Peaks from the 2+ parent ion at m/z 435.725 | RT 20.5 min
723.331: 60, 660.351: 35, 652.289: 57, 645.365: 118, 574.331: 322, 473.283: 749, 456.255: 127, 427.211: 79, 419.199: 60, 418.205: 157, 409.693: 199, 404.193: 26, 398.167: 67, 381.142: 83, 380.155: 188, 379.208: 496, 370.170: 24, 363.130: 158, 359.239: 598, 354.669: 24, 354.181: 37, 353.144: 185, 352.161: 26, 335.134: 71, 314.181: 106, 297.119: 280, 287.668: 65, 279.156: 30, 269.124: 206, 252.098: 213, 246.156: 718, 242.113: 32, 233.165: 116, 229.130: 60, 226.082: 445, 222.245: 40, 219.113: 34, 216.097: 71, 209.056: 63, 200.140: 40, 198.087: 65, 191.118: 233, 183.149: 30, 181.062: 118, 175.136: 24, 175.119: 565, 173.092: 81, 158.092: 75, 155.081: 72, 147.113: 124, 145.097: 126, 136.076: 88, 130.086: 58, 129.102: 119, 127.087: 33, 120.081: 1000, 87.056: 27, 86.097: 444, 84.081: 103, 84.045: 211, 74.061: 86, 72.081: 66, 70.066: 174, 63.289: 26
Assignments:
immonium T	74.06
a(1)	84.05
immonium L/I	86.10
immonium N	87.06
internal-AT-CO	145.10
internal-AT-H2O	155.08
y(1)-NH3	158.09
internal-AT	173.09
y(1)	175.12
a(2)	198.09
b(2)-NH3	209.06
internal-TN	216.10
b(2)	226.08
y(2)-NH3	229.13
y(2)	246.16
a(3)	269.12
y(5)-NH3^2	279.16
y(5)^2	287.67
b(3)	297.12
y(6)-H2O^2	314.18
y(3)	359.24
a(4)	370.17
b(4)-H2O	380.16
b(4)-NH3	381.14
b(4)	398.17
prec-NH3^2	427.21
y(4)-NH3	456.26
y(4)	473.28
y(5)	574.33
y(6)	645.37
Proposed peptide: [-17.0265]-QNATNLAR
Match confidence: 0.99
Modified residues: cyclisation to pyroglutamate on the N-terminus
Intensity explained: 59%
Bonds covered: 6 of 7
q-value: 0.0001
Source protein: Mitochondrial-processing peptidase subunit beta (PSYICH_LOCUS8300, A0A9P0CSJ0)
Residues whose order the peaks leave open: Q1-N2

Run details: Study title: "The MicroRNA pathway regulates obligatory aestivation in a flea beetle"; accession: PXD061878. Sample organism: Psylliodes chrysocephalus. The sample was digested using trypsin. Fragment spectra were generated by HCD and measured on Q Exactive.